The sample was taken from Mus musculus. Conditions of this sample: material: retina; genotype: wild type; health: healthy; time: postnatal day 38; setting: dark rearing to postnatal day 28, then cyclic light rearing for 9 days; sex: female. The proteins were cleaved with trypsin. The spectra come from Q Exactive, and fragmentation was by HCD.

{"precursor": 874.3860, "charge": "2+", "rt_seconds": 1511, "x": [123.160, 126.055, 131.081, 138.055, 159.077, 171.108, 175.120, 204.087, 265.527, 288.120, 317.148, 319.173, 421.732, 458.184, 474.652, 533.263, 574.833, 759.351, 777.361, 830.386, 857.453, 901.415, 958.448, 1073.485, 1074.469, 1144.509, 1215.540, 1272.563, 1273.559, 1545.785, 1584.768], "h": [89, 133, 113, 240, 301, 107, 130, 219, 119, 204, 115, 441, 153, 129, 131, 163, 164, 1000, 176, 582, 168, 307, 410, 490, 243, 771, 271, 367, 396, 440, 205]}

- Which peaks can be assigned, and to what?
  y5 (533.26), y7 (759.35), y8 (830.39), y9 (901.42), y10 (958.45), y11 (1073.49), y12 (1144.51), y13 (1215.54), y14 (1272.56), b2 (159.08), b3 (288.12), b5-H2O (458.18), a2 (131.08), STGA internal (317.15), y14 isotope (1273.56)

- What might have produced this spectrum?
  1) SAESTGAADGAAPEEGEAK (very strong)

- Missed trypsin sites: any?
  Missed cleavages: none.

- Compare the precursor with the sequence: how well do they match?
  The m/z should be 874.3845 in theory, so the error is +1.7 ppm.

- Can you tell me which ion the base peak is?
  The ion y7 gives the peak at m/z 759.351; it corresponds to the last 7 residues (PEEGEAK), charge 1+.

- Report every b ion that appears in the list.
  b2 and b3.